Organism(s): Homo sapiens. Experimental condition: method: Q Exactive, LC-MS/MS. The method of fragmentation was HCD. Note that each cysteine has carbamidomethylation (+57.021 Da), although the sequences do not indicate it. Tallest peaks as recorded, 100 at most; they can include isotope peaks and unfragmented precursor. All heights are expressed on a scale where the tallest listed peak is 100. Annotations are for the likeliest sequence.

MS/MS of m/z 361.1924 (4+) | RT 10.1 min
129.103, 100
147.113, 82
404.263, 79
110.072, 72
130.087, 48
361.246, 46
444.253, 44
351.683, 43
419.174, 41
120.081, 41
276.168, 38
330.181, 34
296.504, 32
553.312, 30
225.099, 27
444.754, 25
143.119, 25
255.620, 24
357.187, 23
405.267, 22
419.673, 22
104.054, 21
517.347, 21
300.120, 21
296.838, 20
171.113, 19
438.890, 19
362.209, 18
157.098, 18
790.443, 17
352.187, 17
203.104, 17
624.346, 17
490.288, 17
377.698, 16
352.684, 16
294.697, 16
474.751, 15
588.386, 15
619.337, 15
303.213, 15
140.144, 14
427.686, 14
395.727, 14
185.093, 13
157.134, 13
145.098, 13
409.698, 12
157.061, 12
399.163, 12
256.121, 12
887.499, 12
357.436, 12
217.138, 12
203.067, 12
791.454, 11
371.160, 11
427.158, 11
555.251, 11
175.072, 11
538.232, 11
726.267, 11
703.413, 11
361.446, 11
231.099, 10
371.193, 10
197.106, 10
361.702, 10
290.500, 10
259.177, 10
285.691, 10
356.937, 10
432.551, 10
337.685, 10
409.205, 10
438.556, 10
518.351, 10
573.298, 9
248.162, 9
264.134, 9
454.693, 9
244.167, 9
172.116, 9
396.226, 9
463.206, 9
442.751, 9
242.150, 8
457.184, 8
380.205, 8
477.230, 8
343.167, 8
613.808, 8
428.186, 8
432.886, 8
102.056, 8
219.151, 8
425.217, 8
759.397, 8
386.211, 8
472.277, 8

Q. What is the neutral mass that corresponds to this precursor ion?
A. Multiplying (m/z − 1.00728) by 4 gives a neutral mass of 1440.740 Da.

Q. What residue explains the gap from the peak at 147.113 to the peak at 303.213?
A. The peaks are 156.100 apart, matching arginine (R) with residue mass 156.101.

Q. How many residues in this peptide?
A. Residue count: 13.

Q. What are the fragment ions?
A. 110.072 -> imm. H, 129.103 -> y1-H2O, 130.087 -> y1-NH3, 147.113 -> y1, 259.177 -> y4²⁺, 285.691 -> y5-H2O²⁺, 294.697 -> y5²⁺, 296.504 -> y8³⁺, 296.838 -> y8³⁺+i, 300.120 -> internal PSD, 303.213 -> y2, 356.937 -> prec-NH3⁴⁺, 371.160 -> internal PSDA, 395.727 -> y7²⁺, 396.226 -> y7²⁺+i, 404.263 -> y3, 405.267 -> y3+i, 419.174 -> b8-NH3²⁺, 419.673 -> b8-NH3²⁺+i, 427.158 -> internal SDSH, 427.686 -> b8²⁺, 428.186 -> b8²⁺+i, 432.551 -> b12³⁺, 432.886 -> b12³⁺+i, 438.556 -> y12³⁺, 444.253 -> y8²⁺, 444.754 -> y8²⁺+i, 454.693 -> b9-NH3²⁺, 463.206 -> b9²⁺, 517.347 -> y4, 518.351 -> y4+i, 538.232 -> b5-NH3, 555.251 -> b5, 588.386 -> y5, 613.808 -> y11²⁺, 703.413 -> y6, 790.443 -> y7, 887.499 -> y8

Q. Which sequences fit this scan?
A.
1) KSDSHPSDALTRK - very high

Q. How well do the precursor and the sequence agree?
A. That is an error of +5.8 ppm, since the calculated m/z is 361.1903.

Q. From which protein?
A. Very long-chain specific acyl-CoA dehydrogenase, mitochondrial (ACADVL, P49748), residues 51 to 63.

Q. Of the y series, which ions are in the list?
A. y1, y2, y3, y4, y5, y6, y7, y8, y11 and y12.